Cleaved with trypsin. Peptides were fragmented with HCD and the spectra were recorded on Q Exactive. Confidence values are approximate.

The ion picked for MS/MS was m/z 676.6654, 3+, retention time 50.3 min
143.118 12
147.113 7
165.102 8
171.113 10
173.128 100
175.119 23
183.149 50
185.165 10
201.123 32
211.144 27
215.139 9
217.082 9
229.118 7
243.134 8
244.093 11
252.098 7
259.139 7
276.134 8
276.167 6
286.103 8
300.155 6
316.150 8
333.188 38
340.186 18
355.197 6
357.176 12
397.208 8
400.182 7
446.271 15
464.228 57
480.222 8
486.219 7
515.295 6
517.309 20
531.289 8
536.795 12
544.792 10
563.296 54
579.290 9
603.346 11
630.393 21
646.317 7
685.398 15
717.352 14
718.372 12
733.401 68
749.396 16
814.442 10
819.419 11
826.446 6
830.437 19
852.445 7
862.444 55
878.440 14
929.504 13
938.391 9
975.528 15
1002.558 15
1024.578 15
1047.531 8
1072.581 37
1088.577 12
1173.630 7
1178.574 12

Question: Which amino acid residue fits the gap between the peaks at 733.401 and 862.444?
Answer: The step is 129.043; glutamate (E) has residue mass 129.043 and matches it.

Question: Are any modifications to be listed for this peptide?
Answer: Yes: oxidation on M6.

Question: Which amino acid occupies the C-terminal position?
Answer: R = arginine.

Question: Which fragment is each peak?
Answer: y1 +R at 175.119, y2 +T at 276.167, y3 +G at 333.188, y4 +M at 464.228, y5 +V at 563.296, y7 +GL at 733.401, y8 +E at 862.444, y9 +L at 975.528, y10 +P at 1072.581, y10 2+ at 536.795, y11 +T at 1173.630, b2 +SI at 201.123, b3 +D at 316.150, y2-NH3 at 259.139, b5-H2O at 486.219, b9-H2O at 938.391, a2 at 173.128, int GL-CO at 143.118, int GL at 171.113, int PL-CO at 183.149, int PL at 211.144, int LE-CO at 215.139, int DT at 217.082, int ID at 229.118, int LE at 243.134, int LEG at 300.155, int PLE at 340.186, int PLEG at 397.208

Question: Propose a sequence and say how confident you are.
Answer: SIDTSM[+15.9949]GFTPLEGLVMGTR
Posterior probability: 99%
Lower-ranked matches: none close

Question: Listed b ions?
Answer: b2 and b3.

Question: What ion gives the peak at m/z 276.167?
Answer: That's y2 at m/z 276.167, in other words the last 2 residues (TR), charge 1+.

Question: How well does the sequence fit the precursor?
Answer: +2.0 ppm, based on a calculated m/z of 676.6641.